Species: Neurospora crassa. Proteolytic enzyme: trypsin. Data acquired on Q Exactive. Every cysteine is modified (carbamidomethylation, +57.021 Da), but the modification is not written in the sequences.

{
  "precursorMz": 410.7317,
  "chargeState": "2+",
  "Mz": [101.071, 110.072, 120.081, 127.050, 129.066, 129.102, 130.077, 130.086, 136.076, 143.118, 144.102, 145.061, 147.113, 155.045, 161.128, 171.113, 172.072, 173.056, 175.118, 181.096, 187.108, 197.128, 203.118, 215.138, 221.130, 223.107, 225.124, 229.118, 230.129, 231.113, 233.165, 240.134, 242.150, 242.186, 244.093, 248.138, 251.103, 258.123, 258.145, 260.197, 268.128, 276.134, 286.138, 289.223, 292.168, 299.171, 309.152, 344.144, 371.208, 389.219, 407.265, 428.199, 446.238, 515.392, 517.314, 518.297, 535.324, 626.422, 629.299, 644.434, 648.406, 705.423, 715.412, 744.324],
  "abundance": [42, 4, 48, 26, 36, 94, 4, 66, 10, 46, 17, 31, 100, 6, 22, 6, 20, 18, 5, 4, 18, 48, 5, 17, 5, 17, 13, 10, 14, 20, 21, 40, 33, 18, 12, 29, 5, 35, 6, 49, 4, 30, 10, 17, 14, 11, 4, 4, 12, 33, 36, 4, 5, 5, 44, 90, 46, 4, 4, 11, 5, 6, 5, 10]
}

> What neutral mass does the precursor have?
The value is 819.449 Da, the product of (m/z − 1.00728) and 2.

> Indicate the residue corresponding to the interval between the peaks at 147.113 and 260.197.
It works out to 113.084, which fits leucine or isoleucine (L/I) (residue mass 113.084).

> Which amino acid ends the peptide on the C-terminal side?
K (lysine).

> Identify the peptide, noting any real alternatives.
{"DGIQFIK": "99%"}

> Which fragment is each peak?
m/z 147.113: y1
m/z 129.102: y1-H2O
m/z 518.297: y4-NH3
m/z 130.086: y1-NH3
m/z 260.197: y2
m/z 120.081: immonium F
m/z 535.324: y4
m/z 517.314: y4-H2O
m/z 101.071: immonium Q
m/z 407.265: y3
m/z 389.219: internal-IQF
m/z 145.061: a2
m/z 173.056: b2
m/z 242.186: y2-H2O
m/z 299.171: internal-GIQ
m/z 286.138: b3
m/z 258.145: a3
m/z 705.423: y6
m/z 155.045: b2-H2O
m/z 648.406: y5
m/z 446.238: internal-GIQF
m/z 268.128: b3-H2O

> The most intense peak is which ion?
m/z 147.113 corresponds to y1, i.e. the last residue (K), charge 1+.

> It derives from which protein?
Probable protein transport protein Sec61 subunit gamma (9G6.310, Q9C2D4), residues 18 to 24.

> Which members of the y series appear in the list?
y1, y2, y3, y4, y5 and y6.

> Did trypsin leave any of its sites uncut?
Zero missed sites.